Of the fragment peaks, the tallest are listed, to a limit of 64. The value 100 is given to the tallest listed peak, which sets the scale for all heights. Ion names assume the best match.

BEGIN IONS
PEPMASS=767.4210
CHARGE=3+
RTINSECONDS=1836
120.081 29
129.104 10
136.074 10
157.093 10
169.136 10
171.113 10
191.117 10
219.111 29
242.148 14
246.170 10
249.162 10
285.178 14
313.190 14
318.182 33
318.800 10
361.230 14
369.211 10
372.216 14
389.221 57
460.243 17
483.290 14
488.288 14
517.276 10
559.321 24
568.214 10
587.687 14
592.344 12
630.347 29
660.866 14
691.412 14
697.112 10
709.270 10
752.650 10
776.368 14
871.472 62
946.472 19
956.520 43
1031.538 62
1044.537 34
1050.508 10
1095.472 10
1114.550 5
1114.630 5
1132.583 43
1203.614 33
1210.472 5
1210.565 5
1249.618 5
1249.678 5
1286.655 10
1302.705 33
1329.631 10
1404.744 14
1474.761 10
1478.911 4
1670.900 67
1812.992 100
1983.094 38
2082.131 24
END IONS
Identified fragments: 1031.538 [y10+]; 1132.583 [y11+]; 1203.614 [y12+]; 1302.705 [y13+]; 1474.761 [y15+]; 1670.900 [y17+]; 871.472 [y18++]; 1812.992 [y19+]; 956.520 [y20++]; 1983.094 [y21+]; 2082.131 [y22+]; 219.111 [b2+]; 318.182 [b3+]; 389.221 [b4+]; 488.288 [b5+]; 559.321 [b6+]; 129.104 [y1-H2O+]; 191.117 [a2+]; 171.113 [int(AV)]; 242.148 [int(AVA)]; 313.190 [int(AVAA)]; 369.211 [int(PVAT)]; 120.081 [imm F]
Matches:
1. FAVAVAAPVATVATPSTAAAKEEK, probability 0.90
Modified residues: none
Calculated monoisotopic mass: 2299.2424 Da
Precursor mass error: -0.5 ppm
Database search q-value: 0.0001

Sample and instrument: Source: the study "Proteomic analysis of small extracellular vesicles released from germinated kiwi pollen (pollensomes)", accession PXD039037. Sampled organism(s): Actinidia chinensis. Extracellular vesicles (pollensomes) were isolated from the medium of kiwi pollen germinated in vitro and profiled by proteomics. The aim was to characterise the vesicle proteome and its markers such as ALIX homolog. Conditions of this sample: material: extracellular vesicles from pollen; treatment: germinated pollen; medium: germination medium (10% sucrose, boric acid, calcium nitrate). Cleaved with trypsin. Mass spectrometer used: TripleTOF 6600.